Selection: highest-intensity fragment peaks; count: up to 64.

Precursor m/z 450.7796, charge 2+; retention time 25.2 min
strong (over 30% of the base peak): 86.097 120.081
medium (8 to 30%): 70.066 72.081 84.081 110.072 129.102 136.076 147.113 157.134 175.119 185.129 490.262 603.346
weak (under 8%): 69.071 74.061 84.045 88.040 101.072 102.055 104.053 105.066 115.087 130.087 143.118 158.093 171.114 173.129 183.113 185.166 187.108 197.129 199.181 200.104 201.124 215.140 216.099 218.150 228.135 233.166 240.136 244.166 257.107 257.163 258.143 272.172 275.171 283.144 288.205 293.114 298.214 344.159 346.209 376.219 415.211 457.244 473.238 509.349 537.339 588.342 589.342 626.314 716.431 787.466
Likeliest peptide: IAIINTGAK
ID confidence: 99%
Mods: none | Calculated mass: 899.5440 Da | Mass error: +0.7 ppm | Share of listed intensity explained: 55% | Bonds covered: 8 of 8 | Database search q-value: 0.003 | Protein: Major sperm protein (M514_19715, A0A085NEY0) | Position in protein: 31-39 | Protein's organism: Trichuris suis
Annotation:
74.061  imm T
84.081  imm K-NH3
86.097  imm L/I
129.102  y1-H2O
130.087  y1-NH3
147.113  y1
157.134  a2
185.129  b2
201.124  y2-NH3
216.099  internal-NT
218.150  y2
228.135  internal-IN
257.163  y3-H2O
258.143  y3-NH3
275.171  y3
298.214  b3
344.159  internal-NTGA
376.219  y4
473.238  y5-NH3
490.262  y5
603.346  y6
716.431  y7
787.466  y8

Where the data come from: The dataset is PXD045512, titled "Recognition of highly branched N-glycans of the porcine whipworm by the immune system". The analysed material came from Trichuris suis. Enzyme used for proteolysis: trypsin. Acquisition was done on Q Exactive.